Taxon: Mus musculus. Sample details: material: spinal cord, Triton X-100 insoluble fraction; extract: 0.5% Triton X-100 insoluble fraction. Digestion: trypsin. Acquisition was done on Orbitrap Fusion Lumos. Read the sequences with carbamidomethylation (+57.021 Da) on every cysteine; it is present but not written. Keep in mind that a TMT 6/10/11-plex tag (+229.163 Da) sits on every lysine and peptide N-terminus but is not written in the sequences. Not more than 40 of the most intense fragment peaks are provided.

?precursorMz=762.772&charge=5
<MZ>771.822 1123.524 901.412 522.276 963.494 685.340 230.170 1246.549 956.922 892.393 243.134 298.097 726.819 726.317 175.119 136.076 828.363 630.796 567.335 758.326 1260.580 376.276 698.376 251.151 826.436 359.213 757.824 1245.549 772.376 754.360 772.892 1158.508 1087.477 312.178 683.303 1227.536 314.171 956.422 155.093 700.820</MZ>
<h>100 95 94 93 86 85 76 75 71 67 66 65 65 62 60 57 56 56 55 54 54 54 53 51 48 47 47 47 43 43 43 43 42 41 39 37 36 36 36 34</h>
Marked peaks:
136.076  immonium Y
175.119  y_1
230.170  cleaved tag
243.134  LE internal
251.151  LH internal
298.097  HC internal
312.178  y_2
314.171  LEA internal
359.213  b_1
522.276  b_2
567.335  y_5
630.796  y_10^2+
685.340  b_3
698.376  y_6
754.360  b_4-H2O
771.822  b_11^2+
772.376  b_4
826.436  y_7
828.363  b_12^2+
892.393  b_13^2+
901.412  b_5
956.422  b_14^2+
956.922  b_14^2+ M+1
963.494  y_8
1087.477  b_7
1123.524  y_9
1158.508  b_8
1227.536  b_9-H2O
1245.549  b_9
1260.580  y_10
Leading candidate: EYYSEADASHCIQQILEAVLHCHQMGVVHR (99%)
PTMs: only the fixed ones
Formula: C161[13C]4H254N47[15N]O50S3
Calculated mass: 3808.8075 Da
Matched intensity: 78%
Bonds covered: 20 of 29
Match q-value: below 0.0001
Measured neutral mass: 3808.824 Da
Residues the ladder does not order: A6-D7, H10-C11, I15-L20, G26-V28